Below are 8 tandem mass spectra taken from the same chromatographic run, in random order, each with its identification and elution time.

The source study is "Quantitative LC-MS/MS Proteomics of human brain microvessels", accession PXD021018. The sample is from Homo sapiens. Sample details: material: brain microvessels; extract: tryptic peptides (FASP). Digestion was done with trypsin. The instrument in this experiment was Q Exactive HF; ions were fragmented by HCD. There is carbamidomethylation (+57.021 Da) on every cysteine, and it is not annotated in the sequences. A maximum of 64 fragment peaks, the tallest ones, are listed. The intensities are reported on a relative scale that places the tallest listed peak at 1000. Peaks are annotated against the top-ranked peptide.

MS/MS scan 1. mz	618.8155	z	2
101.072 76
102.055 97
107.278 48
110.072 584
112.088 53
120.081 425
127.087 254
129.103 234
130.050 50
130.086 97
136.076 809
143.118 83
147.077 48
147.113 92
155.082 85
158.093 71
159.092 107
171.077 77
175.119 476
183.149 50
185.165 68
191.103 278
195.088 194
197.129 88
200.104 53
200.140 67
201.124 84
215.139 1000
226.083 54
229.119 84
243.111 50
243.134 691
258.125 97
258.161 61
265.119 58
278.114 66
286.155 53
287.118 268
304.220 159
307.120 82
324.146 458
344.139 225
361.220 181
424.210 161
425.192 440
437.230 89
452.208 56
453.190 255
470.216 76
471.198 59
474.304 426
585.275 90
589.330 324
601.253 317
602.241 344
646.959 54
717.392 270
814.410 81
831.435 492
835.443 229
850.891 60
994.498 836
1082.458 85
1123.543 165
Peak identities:
175.119 → y_1 +R
361.220 → y_3 +SV
474.304 → y_4 +L
589.330 → y_5 +D
717.392 → y_6 +Q
831.435 → y_7 +N
994.498 → y_8 +Y
1123.543 → y_9 +E
243.134 → b_2 +LE
158.093 → y_1-NH3
814.410 → y_7-NH3
215.139 → a_2
201.124 → int. LS
229.119 → int. DL
243.111 → int. NQ
278.114 → int. YN
101.072 → immonium Q
102.055 → immonium E
112.088 → immonium R-NH3
136.076 → immonium Y
Rank 1: LEYNQDLSVR, 0.99
Elution time: 45.5 minutes

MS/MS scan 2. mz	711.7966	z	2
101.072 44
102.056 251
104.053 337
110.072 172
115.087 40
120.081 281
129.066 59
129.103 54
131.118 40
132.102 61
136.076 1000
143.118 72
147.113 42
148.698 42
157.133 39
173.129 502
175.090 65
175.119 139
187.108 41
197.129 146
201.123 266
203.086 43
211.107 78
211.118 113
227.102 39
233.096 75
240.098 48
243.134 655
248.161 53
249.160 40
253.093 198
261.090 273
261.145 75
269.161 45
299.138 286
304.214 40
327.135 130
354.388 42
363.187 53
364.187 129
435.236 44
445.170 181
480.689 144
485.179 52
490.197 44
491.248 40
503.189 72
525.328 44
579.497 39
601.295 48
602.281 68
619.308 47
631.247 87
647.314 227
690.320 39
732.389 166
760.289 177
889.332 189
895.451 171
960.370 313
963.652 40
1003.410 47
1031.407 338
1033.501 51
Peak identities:
132.102 → y_1 +L
261.145 → y_2 +E
253.093 → b_2 +DH
503.189 → b_4 +SY
631.247 → b_5 +Q
760.289 → b_6 +E
889.332 → b_7 +E
445.170 → b_7(2+)
960.370 → b_8 +A
480.689 → b_8(2+)
1031.407 → b_9 +A
243.134 → y_2-H2O
485.179 → b_4-H2O
1003.410 → a_9
175.090 → int. AM-CO
203.086 → int. AM
233.096 → int. ME-CO
261.090 → int. ME
101.072 → immonium Q
102.056 → immonium E
104.053 → immonium M
110.072 → immonium H
136.076 → immonium Y
Rank 1: DHSYQEEAAMEL, 0.99
Elution time: 81.7 minutes

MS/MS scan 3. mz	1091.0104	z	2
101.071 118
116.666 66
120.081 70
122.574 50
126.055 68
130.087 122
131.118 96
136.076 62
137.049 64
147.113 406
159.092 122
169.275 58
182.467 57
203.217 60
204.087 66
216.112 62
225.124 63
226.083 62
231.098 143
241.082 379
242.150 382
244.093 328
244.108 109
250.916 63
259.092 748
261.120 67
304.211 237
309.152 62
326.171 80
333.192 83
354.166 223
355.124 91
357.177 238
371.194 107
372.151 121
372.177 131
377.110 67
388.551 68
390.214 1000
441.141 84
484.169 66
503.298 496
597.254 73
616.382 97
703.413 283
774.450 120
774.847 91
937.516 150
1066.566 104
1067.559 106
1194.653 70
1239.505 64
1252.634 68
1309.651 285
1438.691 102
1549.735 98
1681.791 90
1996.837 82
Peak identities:
147.113 → y_1 +K
333.192 → y_2 +W
390.214 → y_3 +G
503.298 → y_4 +I
616.382 → y_5 +L
703.413 → y_6 +S
774.450 → y_7 +A
937.516 → y_8 +Y
1066.566 → y_9 +E
1252.634 → y_10 +W
1309.651 → y_11 +G
1438.691 → y_12 +E
1681.791 → y_14 +DQ
259.092 → b_2 +EE
372.177 → b_3 +L
130.087 → y_1-NH3
1549.735 → y_13-NH3
241.082 → b_2-H2O
354.166 → b_3-H2O
597.254 → b_5-H2O
231.098 → a_2
216.112 → int. GW-CO
242.150 → int. LQ
244.093 → int. QD
244.108 → int. GW
357.177 → int. LQD
371.194 → int. ELQ
372.151 → int. QDQ
101.071 → immonium Q
136.076 → immonium Y
159.092 → immonium W
Rank 1: EELQDQEGWEYASLIGWK, 0.99
Elution time: 161.4 minutes

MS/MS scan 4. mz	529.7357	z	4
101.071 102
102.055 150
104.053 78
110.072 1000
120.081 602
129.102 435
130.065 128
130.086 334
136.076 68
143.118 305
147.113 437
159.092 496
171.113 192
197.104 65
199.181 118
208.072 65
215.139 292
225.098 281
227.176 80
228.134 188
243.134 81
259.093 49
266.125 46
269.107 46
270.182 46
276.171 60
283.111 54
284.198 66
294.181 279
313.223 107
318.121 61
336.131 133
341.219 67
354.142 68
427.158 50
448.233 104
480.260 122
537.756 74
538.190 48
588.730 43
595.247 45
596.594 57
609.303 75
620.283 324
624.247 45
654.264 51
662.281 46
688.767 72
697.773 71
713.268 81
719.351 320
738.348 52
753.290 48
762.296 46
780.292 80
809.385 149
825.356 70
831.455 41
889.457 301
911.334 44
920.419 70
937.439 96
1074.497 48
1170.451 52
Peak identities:
147.113 → y_1 +K
294.181 → y_2 +F
480.260 → y_3 +W
609.303 → y_4 +E
738.348 → y_5 +E
809.385 → y_6 +A
937.439 → y_7 +Q
1074.497 → y_8 +H
537.756 → y_8(2+)
825.356 → y_13(2+)
243.134 → b_2 +LE
129.102 → y_1-H2O
130.086 → y_1-NH3
276.171 → y_2-H2O
920.419 → y_7-NH3
215.139 → a_2
197.104 → int. SH-CO
225.098 → int. SH
259.093 → int. EE
266.125 → int. HQ
269.107 → int. MH
336.131 → int. ESH-H2O
354.142 → int. ESH
427.158 → int. SHSD
101.071 → immonium Q
102.055 → immonium E
104.053 → immonium M
110.072 → immonium H
120.081 → immonium F
159.092 → immonium W
Rank 1: LESHSDQNMHQAEEWFK, 0.99
Elution time: 57.6 minutes

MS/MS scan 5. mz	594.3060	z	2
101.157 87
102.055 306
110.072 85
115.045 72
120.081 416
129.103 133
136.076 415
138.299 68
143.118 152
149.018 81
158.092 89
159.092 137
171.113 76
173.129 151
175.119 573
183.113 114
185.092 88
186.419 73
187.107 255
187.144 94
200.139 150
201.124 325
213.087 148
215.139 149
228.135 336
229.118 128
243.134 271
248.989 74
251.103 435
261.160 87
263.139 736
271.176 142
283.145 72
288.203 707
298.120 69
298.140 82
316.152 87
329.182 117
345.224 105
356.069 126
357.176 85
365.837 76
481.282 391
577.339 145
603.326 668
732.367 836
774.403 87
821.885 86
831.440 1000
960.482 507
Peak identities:
175.119 → y_1 +R
288.203 → y_2 +L
603.326 → y_4 +WE
732.367 → y_5 +E
831.440 → y_6 +V
960.482 → y_7 +E
228.135 → b_3 +GGL
357.176 → b_4 +E
158.092 → y_1-NH3
271.176 → y_2-NH3
200.139 → a_3
329.182 → a_4
143.118 → int. GL-CO
171.113 → int. GL
201.124 → int. EV-CO
215.139 → int. LE-CO
229.118 → int. EV
243.134 → int. LE
102.055 → immonium E
159.092 → immonium W
Rank 1: GGLEVEWELR, 0.99
Elution time: 112.0 minutes

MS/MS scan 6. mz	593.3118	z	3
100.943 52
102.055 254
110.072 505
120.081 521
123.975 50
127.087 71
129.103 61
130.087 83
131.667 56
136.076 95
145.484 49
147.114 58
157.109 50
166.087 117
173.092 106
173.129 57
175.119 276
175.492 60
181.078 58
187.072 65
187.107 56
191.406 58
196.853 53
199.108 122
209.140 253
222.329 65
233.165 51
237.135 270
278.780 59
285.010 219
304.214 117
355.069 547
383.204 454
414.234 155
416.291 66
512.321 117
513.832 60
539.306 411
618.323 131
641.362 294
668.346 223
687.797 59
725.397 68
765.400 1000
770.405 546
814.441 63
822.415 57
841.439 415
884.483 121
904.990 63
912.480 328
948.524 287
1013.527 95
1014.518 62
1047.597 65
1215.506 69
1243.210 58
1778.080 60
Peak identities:
175.119 → y_1 +R
539.306 → y_5
668.346 → y_6 +E
765.400 → y_7 +P
383.204 → y_7(2+)
512.321 → b_4
641.362 → b_5 +E
770.405 → b_6 +E
841.439 → b_7 +A
912.480 → b_8 +A
1013.527 → b_9 +T
157.109 → y_1-H2O
127.087 → b_2-NH3(2+)
884.483 → a_8
173.092 → int. AT
187.072 → int. EG
199.108 → int. TP
102.055 → immonium E
110.072 → immonium H
Rank 1: RLELEEAATPEGHAVR, 0.99
Elution time: 30.9 minutes

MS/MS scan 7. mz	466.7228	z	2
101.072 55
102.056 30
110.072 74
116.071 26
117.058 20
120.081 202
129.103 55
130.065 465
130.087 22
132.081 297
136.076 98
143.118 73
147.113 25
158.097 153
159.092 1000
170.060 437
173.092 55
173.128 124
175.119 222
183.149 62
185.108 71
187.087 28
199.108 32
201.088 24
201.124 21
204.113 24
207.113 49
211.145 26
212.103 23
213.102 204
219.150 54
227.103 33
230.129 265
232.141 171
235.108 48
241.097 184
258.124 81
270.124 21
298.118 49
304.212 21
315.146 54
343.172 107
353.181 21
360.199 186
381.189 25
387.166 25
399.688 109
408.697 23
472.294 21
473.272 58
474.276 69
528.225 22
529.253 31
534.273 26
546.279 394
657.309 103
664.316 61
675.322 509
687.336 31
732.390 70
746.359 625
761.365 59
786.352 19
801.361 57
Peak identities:
175.119 → y_1 +R
232.141 → y_2 +G
360.199 → y_3 +Q
546.279 → y_4 +W
675.322 → y_5 +E
746.359 → y_6 +A
258.124 → b_2 +WA
387.166 → b_3 +E
343.172 → y_3-NH3
529.253 → y_4-NH3
657.309 → y_5-H2O
230.129 → a_2
173.092 → int. AE-CO
201.088 → int. AE
315.146 → int. WQ
101.072 → immonium Q
102.056 → immonium E
159.092 → immonium W
Rank 1: WAEWQGR, 0.99
Elution time: 34.6 minutes

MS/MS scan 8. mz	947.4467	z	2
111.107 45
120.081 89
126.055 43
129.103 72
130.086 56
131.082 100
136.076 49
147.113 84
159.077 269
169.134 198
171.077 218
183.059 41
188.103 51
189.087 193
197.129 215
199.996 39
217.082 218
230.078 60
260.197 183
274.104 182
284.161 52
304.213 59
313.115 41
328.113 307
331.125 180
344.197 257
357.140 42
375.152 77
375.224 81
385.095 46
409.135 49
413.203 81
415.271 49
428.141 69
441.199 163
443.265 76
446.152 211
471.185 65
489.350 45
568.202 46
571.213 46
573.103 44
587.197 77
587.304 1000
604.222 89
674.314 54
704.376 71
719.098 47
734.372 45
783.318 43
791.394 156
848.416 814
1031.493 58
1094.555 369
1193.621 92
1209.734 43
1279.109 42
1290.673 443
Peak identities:
147.113 → y_1 +K
260.197 → y_2 +L
375.224 → y_3 +D
587.304 → y_5 +PD
734.372 → y_6 +F
791.394 → y_7 +G
848.416 → y_8 +G
1094.555 → y_10 +FV
1193.621 → y_11 +V
1290.673 → y_12 +P
159.077 → b_2 +SA
274.104 → b_3 +D
375.152 → b_4 +T
604.222 → b_6 +ND
129.103 → y_1-H2O
130.086 → y_1-NH3
357.140 → b_4-H2O
471.185 → b_5-H2O
587.197 → b_6-NH3
783.318 → b_8-NH3
131.082 → a_2
169.134 → int. PV-CO
189.087 → int. DT-CO
197.129 → int. PV
217.082 → int. DT
230.078 → int. ND
313.115 → int. DTN-H2O
328.113 → int. PDD
331.125 → int. DTN
344.197 → int. PVF
441.199 → int. PDDL
443.265 → int. PVFV
446.152 → int. DTND
120.081 → immonium F
Rank 1: SADTNDPVFVGGFPDDLK, 0.99
Elution time: 140.9 minutes